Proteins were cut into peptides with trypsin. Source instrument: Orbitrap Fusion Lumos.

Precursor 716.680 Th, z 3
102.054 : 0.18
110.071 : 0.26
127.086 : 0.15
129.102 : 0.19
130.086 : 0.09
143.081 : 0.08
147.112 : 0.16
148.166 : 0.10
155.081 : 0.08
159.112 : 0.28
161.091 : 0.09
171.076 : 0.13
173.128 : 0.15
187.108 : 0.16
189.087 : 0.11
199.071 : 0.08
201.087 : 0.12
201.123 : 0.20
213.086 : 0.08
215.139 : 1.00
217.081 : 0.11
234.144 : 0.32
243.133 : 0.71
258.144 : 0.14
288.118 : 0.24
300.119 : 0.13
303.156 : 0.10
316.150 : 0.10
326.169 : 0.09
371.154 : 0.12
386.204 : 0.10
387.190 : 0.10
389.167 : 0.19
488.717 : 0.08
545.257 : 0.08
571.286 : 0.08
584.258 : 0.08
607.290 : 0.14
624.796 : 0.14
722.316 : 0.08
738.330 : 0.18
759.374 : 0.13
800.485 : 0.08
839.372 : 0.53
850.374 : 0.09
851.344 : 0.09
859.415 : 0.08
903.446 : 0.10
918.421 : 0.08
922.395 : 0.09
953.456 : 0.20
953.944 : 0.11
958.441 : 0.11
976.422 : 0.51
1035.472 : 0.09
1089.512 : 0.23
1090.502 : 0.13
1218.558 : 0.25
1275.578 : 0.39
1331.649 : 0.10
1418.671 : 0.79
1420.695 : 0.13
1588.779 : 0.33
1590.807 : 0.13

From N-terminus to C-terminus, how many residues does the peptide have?
The peptide has 19 residues.

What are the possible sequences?
LETSEAVSLELHTMC(cam)NVSK
Probability: 99%

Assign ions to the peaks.
ion	m/z
a2	215.14
y12	1418.67
b2	243.13
y7	839.37
y8	976.42
y14	1588.78
y2	234.14
internal-VS-CO	159.11
imm(H)	110.07
y10	1218.56
internal-SEA	288.12
y9	1089.51
internal-SL	201.12
y17 2+	953.46
y1-H2O	129.10
internal-TSEA	389.17
imm(E)	102.05
y6	738.33
internal-VS	187.11
y1	147.11
internal-SL-CO	173.13
internal-AVS	258.14
y5	607.29
internal-TS-H2O	171.08
y13 2+	759.37
internal-EA	201.09
internal-SE	217.08
internal-TS	189.09
y11	1331.65
internal-TS-CO	161.09
y1-NH3	130.09
b3-H2O	326.17
y15 2+	859.42
y9 2+	545.26
y8 2+	488.72
internal-SE-H2O	199.07

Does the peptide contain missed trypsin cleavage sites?
The peptide contains none.

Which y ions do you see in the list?
y1, y2, y5, y6, y7, y8, y9, y10, y11, y12, y13, y14, y15 and y17.

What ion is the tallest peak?
The signal at m/z 215.139 corresponds to a2, namely the first 2 residues (LE), charge 1+, minus CO.